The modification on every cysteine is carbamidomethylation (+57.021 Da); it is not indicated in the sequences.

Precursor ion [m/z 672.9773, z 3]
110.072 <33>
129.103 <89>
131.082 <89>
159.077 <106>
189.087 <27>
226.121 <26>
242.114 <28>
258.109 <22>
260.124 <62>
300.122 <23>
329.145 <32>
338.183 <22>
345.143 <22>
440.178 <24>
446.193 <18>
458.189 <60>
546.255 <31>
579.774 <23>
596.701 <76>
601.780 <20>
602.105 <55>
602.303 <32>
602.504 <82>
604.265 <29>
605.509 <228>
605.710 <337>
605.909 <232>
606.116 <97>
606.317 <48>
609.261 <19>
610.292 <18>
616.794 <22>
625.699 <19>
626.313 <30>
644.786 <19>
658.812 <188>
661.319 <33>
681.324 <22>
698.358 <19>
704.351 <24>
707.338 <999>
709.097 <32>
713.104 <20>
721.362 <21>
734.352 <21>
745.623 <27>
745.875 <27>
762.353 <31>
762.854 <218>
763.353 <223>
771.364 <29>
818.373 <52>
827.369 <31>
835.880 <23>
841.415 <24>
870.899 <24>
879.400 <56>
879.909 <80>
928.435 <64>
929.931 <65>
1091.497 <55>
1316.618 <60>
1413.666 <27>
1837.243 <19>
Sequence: SATSQ(+0.98)QPPQYSHQTHRY
Est. probability: 95%
Modified residues: deamidation on Q5 | Protein match: Cyclin-dependent kinase 8 (CDK8, P49336)
Assigned peaks:
110.072 <33> (immonium H)
129.103 <89> (n/a)
131.082 <89> (a2)
159.077 <106> (b2)
189.087 <27> (internal TS)
226.121 <26> (internal QP)
242.114 <28> (b3-H2O)
258.109 <22> (internal Q(+0.98)Q)
260.124 <62> (b3)
300.122 <23> (n/a)
329.145 <32> (b4-H2O)
338.183 <22> (y2)
345.143 <22> (internal SQ(+0.98)Q)
440.178 <24> (n/a)
446.193 <18> (n/a)
458.189 <60> (b5-H2O)
546.255 <31> (y8²⁺)
579.774 <23> (n/a)
596.701 <76> (n/a)
601.780 <20> (y9-NH3²⁺)
602.105 <55> (n/a)
602.303 <32> (n/a)
602.504 <82> (n/a)
604.265 <29> (b6)
605.509 <228> (n/a)
605.710 <337> (n/a)
605.909 <232> (n/a)
606.116 <97> (n/a)
606.317 <48> (n/a)
609.261 <19> (n/a)
610.292 <18> (y9²⁺)
616.794 <22> (n/a)
625.699 <19> (n/a)
626.313 <30> (n/a)
644.786 <19> (n/a)
658.812 <188> (y10²⁺)
661.319 <33> (n/a)
681.324 <22> (n/a)
698.358 <19> (n/a)
704.351 <24> (y5)
707.338 <999> (y11²⁺)
709.097 <32> (n/a)
713.104 <20> (n/a)
721.362 <21> (n/a)
734.352 <21> (n/a)
745.623 <27> (n/a)
745.875 <27> (n/a)
762.353 <31> (y12-H2O²⁺)
762.854 <218> (b14-H2O²⁺)
763.353 <223> (b14-H2O²⁺ 13C)
771.364 <29> (y12²⁺)
818.373 <52> (n/a)
827.369 <31> (y13-NH3²⁺)
835.880 <23> (y13²⁺)
841.415 <24> (y6)
870.899 <24> (y14-NH3²⁺)
879.400 <56> (y14²⁺)
879.909 <80> (y14²⁺ 13C)
928.435 <64> (y7)
929.931 <65> (y15²⁺)
1091.497 <55> (y8)
1316.618 <60> (y10)
1413.666 <27> (y11)
1837.243 <19> (n/a)

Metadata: The sample is from Homo sapiens. Precursors were fragmented using HCD.